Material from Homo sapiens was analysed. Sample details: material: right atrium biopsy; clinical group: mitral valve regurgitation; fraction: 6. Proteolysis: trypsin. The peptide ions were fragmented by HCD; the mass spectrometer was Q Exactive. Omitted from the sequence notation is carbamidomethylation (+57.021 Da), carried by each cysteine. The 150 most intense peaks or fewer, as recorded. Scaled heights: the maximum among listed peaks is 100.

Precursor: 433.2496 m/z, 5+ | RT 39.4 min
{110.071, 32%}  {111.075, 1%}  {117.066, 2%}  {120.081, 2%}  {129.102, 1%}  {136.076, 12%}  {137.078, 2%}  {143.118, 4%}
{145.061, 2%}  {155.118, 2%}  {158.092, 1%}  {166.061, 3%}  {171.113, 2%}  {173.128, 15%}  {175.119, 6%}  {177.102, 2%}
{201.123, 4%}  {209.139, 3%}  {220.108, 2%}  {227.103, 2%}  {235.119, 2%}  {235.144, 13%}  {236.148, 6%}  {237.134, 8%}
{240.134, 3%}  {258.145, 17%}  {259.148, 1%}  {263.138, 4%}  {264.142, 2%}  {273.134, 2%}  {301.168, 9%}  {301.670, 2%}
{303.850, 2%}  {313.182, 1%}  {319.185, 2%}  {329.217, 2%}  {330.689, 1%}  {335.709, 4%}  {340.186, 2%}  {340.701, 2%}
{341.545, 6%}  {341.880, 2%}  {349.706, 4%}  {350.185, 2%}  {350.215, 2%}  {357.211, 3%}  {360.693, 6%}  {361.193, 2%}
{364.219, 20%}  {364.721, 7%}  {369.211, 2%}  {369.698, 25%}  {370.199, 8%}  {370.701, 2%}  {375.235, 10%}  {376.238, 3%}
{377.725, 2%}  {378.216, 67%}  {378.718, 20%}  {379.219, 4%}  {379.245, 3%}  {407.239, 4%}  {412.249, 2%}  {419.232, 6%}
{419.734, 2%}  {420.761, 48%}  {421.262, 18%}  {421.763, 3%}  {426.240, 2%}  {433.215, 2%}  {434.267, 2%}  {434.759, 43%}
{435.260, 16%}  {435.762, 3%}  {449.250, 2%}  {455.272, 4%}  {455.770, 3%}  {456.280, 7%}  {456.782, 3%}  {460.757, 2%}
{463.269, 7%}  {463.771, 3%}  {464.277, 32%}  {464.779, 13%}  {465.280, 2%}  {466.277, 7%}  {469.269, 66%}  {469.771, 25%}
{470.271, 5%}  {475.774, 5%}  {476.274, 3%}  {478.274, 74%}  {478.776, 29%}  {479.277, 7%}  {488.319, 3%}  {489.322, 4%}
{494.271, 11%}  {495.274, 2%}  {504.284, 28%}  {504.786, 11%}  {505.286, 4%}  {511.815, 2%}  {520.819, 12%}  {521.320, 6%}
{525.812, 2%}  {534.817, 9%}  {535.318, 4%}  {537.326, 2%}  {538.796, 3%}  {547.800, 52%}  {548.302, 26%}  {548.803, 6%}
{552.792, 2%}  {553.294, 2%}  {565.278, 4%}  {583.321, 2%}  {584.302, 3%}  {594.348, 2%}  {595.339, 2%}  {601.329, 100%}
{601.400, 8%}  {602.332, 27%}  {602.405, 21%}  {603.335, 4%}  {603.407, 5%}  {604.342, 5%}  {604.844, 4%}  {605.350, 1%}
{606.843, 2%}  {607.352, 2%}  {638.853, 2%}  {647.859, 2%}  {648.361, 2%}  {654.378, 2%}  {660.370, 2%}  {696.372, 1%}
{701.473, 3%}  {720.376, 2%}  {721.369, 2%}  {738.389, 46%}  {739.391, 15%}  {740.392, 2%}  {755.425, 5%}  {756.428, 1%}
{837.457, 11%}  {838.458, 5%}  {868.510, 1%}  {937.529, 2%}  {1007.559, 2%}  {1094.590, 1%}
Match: RRAGLGSGLSLSGLVHPELSR
Chance of being right: 0.99
Monoisotopic mass: 2161.2080 Da; Backbone bonds with an ion: 12 of 20; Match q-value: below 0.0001; Protein match: Very long-chain specific acyl-CoA dehydrogenase, mitochondrial (ACADVL, P49748); Organism: Homo sapiens; Observed mass: 2161.212 Da
Peak assignments: y5 (601.329); b10++ (478.274); b8++ (378.216); b10-H2O++ (469.269); y10++ (547.800); y6 (738.389); imm(H) (110.071); b10++ isotope (478.776); y5 isotope (602.332); y10++ isotope (548.302); y6++ (369.698); b10-H2O++ isotope (469.771); b8++ isotope (378.718); internal LGS (258.145); internal LS-CO (173.128); y6 isotope (739.391); y7 (837.457); y3 (375.235); b11++ (534.817); y5++ (301.168); y6++ isotope (370.199); internal VH (237.134); b10++ 2nd isotope (479.277); y10++ 2nd isotope (548.803); y7++ (419.232); y1 (175.119); y6-H2O++ (360.693); y11++ (604.342); b10-H2O++ 2nd isotope (470.271); b8 (755.425); y7 isotope (838.458); y8++ (475.774); b11++ isotope (535.318); b7++ (349.706); internal LS (201.123); internal GLVH (407.239); y11++ isotope (604.844); internal GL-CO (143.118); y5 2nd isotope (603.335); b8++ 2nd isotope (379.219); y10-H2O++ (538.796); internal SGLV (357.211); internal VH-CO (209.139); y5-NH3 (584.302); y3 isotope (376.238); internal LGS-H2O (240.134); y8++ isotope (476.274); b10+++ (319.185); y6-H2O (720.376); internal HP (235.119); internal GL (171.113); internal PE (227.103); internal GS (145.061); y6 2nd isotope (740.392); b8-H2O++ (369.211); b11-H2O++ (525.812); y9 (1007.559); y5-H2O (583.321); b7-H2O++ (340.701); b6-NH3 (594.348); y12++ (647.859); y11-H2O++ (595.339); y7++ isotope (419.734); b5-NH3 (537.326); y5++ isotope (301.670); y6-H2O++ isotope (361.193); y12++ isotope (648.361); y6++ 2nd isotope (370.701); b14-H2O++ (654.378); internal LVH (350.215); b10-H2O (937.529); internal GS-CO (117.066); y12-H2O++ (638.853); b13++ (606.843); internal PEL (340.186); b9 (868.510); internal LGS isotope (259.148); b8 isotope (756.428); y10 (1094.590); y1-NH3 (158.092); y11++ 2nd isotope (605.350); imm(H) isotope (111.075)